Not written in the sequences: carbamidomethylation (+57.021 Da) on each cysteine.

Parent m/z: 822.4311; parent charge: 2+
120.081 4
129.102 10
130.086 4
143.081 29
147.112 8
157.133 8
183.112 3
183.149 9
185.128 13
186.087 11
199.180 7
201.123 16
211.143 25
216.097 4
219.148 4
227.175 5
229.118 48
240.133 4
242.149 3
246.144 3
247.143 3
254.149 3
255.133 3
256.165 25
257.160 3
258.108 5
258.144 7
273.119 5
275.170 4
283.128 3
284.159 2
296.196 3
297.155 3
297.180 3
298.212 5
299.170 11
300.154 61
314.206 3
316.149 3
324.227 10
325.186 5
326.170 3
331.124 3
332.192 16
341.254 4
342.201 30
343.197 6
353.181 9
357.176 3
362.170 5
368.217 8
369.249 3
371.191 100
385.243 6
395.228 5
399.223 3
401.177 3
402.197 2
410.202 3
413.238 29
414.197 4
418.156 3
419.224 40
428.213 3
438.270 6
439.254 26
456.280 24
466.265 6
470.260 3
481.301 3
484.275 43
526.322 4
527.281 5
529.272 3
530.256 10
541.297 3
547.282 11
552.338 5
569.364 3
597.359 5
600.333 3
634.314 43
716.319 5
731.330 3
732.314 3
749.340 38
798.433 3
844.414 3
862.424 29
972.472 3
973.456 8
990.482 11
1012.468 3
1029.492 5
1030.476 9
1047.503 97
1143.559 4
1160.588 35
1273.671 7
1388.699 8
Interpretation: AAIDLLGQIDSQSGQK
Estimated probability: 99%
Other possibilities: n/a
Modified residues: none; Formula: C69H118N20O26; Calculated monoisotopic mass: 1642.8526 Da; Cleavages seen: 14 of 15; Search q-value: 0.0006; Source protein: Hemerythrin-like domain-containing protein (KsCSTR_33310, Q1Q4G9); Species: Kuenenia stuttgartiensis; Stretches of unproven order: none
Identified fragments: y(1)-H2O (129.102) | y(1)-NH3 (130.086) | b(2) (143.081) | y(1) (147.112) | internal AI-CO (157.133) | internal AI (185.128) | internal GQ (186.087) | internal LL-CO (199.180) | internal ID-CO (201.123) | internal SQ (216.097) | internal LL (227.175) | internal ID (229.118) | internal QI (242.149) | b(3) (256.165) | y(2)-H2O (257.160) | y(2)-NH3 (258.144) | internal QSG (273.119) | y(2) (275.170) | internal LGQ (299.170) | internal AID (300.154) | internal IDS (316.149) | internal DSQ (331.124) | y(3) (332.192) | internal IDL (342.201) | a(4) (343.197) | b(4)-H2O (353.181) | internal QID (357.176) | b(4) (371.191) | internal DLLG (399.223) | internal QSGQ (401.177) | y(4)-NH3 (402.197) | internal AIDL (413.238) | internal GQID (414.197) | internal DSQS (418.156) | y(4) (419.224) | a(5) (456.280) | b(5)-H2O (466.265) | b(5) (484.275) | y(5)-H2O (529.272) | y(5)-NH3 (530.256) | y(5) (547.282) | a(6) (569.364) | b(6) (597.359) | y(6) (634.314) | y(7)-H2O (731.330) | y(7)-NH3 (732.314) | y(7) (749.340) | y(8)-H2O (844.414) | y(8) (862.424) | y(9)-H2O (972.472) | y(9)-NH3 (973.456) | y(9) (990.482) | y(10)-H2O (1029.492) | y(10)-NH3 (1030.476) | y(10) (1047.503) | y(11)-NH3 (1143.559) | y(11) (1160.588) | y(12) (1273.671) | y(13) (1388.699)

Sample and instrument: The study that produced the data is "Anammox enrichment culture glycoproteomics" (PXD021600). The study covers Candidatus Kuenenia stuttgartensis and Candidatus Brocadia sapporoensis. Protein cleavage by trypsin. Acquisition: HCD on Q Exactive.